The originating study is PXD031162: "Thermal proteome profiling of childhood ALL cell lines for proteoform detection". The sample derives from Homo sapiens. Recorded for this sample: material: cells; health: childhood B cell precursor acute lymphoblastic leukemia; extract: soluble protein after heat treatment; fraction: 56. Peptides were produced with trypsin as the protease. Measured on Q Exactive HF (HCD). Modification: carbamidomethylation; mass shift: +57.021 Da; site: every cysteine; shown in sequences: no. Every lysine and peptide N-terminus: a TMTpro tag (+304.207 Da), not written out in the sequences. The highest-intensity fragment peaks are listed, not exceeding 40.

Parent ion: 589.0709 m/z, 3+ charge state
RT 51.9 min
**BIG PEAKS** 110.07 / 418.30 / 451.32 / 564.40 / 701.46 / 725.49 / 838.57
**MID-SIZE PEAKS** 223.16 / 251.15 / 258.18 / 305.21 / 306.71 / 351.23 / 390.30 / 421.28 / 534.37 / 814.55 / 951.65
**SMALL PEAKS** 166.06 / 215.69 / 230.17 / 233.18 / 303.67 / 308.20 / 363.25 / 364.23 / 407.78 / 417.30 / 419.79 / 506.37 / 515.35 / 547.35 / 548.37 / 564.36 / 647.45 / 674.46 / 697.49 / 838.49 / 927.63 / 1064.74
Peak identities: y1 (451.32) | y2 (564.40) | y3 (701.46) | y3^2 (351.23) | y4 (814.55) | y4^2 (407.78) | y5 (927.63) | y9^2 (674.46) | b1 (418.30) | b2 (515.35) | b4 (725.49) | b5 (838.57) | b6 (951.65) | b7 (1064.74) | a1 (390.30) | a4 (697.49) | int. IH-CO (223.16) | int. IH (251.15) | int. PPI (308.20) | int. IIH (364.23) | int. PPIL (421.28) | int. PPILI (534.37) | int. PPILII (647.45) | imm(H) (110.07) | tag ion (305.21)
Best match: LPPILIIHLK
Confidence: 99%
Mass error: +1.3 ppm
Explained intensity: 87%
Species: Homo sapiens
Observed mass: 1764.191 Da
Residues the ladder does not order: P3-I4